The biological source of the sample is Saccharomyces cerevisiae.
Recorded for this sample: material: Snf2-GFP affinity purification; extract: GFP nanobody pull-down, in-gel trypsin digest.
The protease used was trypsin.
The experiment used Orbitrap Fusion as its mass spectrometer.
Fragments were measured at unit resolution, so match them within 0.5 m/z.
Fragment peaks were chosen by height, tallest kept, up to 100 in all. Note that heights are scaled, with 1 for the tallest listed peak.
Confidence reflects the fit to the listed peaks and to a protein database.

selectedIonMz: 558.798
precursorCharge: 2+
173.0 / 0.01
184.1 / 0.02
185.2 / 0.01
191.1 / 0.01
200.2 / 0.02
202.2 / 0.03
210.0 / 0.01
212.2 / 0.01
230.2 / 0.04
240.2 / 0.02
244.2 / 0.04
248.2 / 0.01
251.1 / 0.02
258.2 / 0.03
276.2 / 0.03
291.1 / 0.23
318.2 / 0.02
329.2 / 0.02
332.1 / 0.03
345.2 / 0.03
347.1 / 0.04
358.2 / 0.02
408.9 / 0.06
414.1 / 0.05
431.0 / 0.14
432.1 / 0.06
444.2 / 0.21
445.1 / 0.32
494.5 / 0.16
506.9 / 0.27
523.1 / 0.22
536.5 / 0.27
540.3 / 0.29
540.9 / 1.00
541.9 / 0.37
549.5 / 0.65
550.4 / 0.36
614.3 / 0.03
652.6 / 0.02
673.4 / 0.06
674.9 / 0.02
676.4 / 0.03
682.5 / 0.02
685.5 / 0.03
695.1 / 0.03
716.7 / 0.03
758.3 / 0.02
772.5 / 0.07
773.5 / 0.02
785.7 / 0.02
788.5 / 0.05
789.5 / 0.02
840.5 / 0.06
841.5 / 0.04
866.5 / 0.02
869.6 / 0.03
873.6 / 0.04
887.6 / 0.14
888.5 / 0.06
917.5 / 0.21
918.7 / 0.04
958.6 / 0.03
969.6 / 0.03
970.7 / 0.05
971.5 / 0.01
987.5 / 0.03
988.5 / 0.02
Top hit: (cam)-TADSIKPAEK
How sure: 80%
Other contenders: none
Peak assignments: a2 202.2, b2-18 212.2, b2 230.2, y2-18 258.2, y2 276.2, y3-18 329.2, b3 345.2, y3 347.1, y4 or y8(2+) 444.2, precursor-18(2+) 549.5, b6 673.4, y6 685.5, y7 772.5, y7 M+1 773.5, b8 841.5, y8-18 869.6, y8 887.6, y8 M+1 888.5, y9 958.6, b9 970.7, b9 M+1 971.5